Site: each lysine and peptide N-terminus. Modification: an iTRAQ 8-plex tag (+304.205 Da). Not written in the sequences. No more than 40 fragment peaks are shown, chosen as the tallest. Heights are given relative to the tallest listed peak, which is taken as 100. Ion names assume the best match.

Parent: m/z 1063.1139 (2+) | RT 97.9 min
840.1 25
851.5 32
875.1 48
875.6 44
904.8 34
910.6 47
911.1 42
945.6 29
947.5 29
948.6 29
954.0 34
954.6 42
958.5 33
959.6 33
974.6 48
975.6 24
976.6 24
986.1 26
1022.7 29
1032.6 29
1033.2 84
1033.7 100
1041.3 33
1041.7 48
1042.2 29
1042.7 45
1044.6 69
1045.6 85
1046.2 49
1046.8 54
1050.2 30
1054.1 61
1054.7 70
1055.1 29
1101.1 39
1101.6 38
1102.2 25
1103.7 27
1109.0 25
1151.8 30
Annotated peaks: 974.6 is y9; 1103.7 is y10; 1022.7 is b3; 1151.8 is b4; 1054.1 is p-H2O^2; 975.6 is y9 isotope
Assignment: KREELSNVLAAMR (90%)
Elemental formula: C77[13C]14H161N27[15N]2O26S
Calculated mass: 2124.2299 Da
Precursor mass error: -7.8 ppm
Intensity explained: 13%
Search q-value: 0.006
Precursor neutral mass: 2124.213 Da

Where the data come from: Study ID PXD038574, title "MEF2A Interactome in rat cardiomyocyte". Material from Rattus norvegicus was analysed. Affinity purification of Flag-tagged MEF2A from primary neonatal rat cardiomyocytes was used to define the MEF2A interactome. Experimental condition: strain: Sprague Dawley; material: primary neonatal cardiomyocytes; treatment: anti-Flag immunoprecipitation; medium: DMEM/F12 with 10% fetal bovine serum; mixed conditions: 3 Flag-MEF2A transfected and 3 non-transfected control IPs. The peptides come from proteins digested with trypsin. The instrument in this experiment was Orbitrap Fusion; ions were fragmented by CID. Fragment m/z values are accurate only to about 0.5.